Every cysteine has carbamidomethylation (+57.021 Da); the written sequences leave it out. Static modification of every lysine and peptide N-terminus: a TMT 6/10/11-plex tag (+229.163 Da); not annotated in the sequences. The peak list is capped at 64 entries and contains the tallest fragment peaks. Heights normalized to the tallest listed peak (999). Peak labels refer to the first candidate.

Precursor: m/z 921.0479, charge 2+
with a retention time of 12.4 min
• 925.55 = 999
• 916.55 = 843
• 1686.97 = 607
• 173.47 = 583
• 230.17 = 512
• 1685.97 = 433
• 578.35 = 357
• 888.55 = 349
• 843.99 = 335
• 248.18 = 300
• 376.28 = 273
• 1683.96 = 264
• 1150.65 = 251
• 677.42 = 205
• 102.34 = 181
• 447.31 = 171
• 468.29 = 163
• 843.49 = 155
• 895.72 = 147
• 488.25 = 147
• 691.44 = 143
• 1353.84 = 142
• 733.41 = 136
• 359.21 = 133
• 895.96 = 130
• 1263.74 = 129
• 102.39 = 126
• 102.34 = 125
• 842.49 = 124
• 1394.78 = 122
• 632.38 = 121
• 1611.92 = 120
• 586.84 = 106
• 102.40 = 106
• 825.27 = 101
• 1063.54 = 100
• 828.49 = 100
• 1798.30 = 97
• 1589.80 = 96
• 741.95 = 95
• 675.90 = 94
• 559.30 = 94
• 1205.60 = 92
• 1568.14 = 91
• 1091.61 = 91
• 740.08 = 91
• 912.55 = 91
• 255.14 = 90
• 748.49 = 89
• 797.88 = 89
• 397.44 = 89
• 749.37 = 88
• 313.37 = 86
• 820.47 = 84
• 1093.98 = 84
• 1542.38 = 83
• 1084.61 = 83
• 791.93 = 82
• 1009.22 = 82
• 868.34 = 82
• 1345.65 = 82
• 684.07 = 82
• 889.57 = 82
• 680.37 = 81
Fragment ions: 230.17 is cleaved tag, 359.21 is b1, 376.28 is y1, 447.31 is y2, 488.25 is b2, 559.30 is b3, 578.35 is y3, 632.38 is b7²⁺, 677.42 is y8²⁺, 691.44 is y4, 733.41 is b9²⁺, 741.95 is y9²⁺, 828.49 is y5, 888.55 is a4, 912.55 is precursor-NH3²⁺, 916.55 is b4, 925.55 is y6, 1150.65 is b6, 1263.74 is b7, 1353.84 is y8, 1394.78 is b8
Best candidate: EEAKPHIMAK (99%)
Formula: C74[13C]12H144N17[15N]3O21S | Calculated mass: 1840.0849 Da | Precursor error: -2.0 ppm | Neutral mass: 1840.081 Da | Order taken from the database: none

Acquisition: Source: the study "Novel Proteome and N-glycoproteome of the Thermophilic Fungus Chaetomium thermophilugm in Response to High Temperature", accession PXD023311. Sample: Thermochaetoides thermophila. Sample conditions: strain: CGMCC 3.17990; material: mycelium; medium: CCM medium; time: 3 days growth; temperature: 30, 50 and 55 °C mixed in one TMT set; fraction: 6. Proteins were subjected to digestion with trypsin. Instrument used: Q Exactive Plus. Fragmentation used: HCD.